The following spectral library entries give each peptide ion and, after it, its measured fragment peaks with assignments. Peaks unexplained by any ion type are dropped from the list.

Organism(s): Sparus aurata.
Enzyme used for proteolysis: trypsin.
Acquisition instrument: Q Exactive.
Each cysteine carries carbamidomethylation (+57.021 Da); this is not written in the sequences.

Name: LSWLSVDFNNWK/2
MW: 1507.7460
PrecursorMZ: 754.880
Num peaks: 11
120.081 14 imm F
159.092 100 imm W
173.129 9 a2
201.124 13 b2
274.118 15 int SW
333.192 9 y2
369.191 20 b3-H2O
708.347 14 y5
823.369 13 y6
1009.473 24 y8
1122.555 9 y9
Confidence: 99%